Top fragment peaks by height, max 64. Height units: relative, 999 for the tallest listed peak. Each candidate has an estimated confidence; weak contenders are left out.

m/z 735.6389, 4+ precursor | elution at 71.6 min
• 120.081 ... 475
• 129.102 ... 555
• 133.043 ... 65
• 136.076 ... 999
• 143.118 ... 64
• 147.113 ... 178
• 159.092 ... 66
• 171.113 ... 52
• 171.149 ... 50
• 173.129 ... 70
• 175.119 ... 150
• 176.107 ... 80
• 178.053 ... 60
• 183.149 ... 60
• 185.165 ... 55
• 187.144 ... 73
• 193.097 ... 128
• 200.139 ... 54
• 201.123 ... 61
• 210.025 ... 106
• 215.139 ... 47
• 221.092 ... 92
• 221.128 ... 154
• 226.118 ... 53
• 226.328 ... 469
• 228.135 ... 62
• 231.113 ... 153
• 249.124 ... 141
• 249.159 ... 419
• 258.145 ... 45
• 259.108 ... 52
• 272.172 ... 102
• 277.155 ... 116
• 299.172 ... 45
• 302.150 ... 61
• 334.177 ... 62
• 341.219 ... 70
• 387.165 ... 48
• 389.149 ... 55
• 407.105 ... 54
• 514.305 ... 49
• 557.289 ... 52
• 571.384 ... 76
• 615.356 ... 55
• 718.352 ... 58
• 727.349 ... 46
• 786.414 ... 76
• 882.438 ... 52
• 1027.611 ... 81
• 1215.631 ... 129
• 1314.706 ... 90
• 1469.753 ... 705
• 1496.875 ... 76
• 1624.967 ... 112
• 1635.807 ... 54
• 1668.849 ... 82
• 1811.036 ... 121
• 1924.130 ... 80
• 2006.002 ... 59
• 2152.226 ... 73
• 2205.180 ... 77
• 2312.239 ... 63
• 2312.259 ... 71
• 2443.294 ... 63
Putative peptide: YLGYMC[Carbamidomethyl]DLLADKPYRPHFKPLTIK
Confidence in the match: highly likely, 90%
Elemental formula: C138H211N33O34S2
Error: +0.9 ppm
Explained intensity: 45%
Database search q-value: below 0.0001
Species: Rattus norvegicus
Measured neutral mass: 2938.526 Da
What each peak is:
120.081	imm. F
129.102	y1-H2O
133.043	imm. C(cam)
136.076	imm. Y
147.113	y1
249.159	a2
277.155	b2
334.177	b3
389.149	internal C[Carbamidomethyl]DL
407.105	internal MC[Carbamidomethyl]D
571.384	y5
1496.875	y12
1624.967	y13
1811.036	y15
1924.130	y16
2152.226	y18
2312.259	y19
2443.294	y20

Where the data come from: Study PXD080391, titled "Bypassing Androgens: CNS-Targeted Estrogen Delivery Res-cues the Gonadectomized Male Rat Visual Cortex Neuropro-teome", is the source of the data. The sample comes from Rattus norvegicus. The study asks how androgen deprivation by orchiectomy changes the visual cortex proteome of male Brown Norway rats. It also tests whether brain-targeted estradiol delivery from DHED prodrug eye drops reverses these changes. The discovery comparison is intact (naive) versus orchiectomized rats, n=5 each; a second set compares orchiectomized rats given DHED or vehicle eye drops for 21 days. Conditions of this sample: strain: Brown Norway; material: visual cortex; treatment: orchiectomy. Cleaved with trypsin. Data acquired on Orbitrap Exploris 480.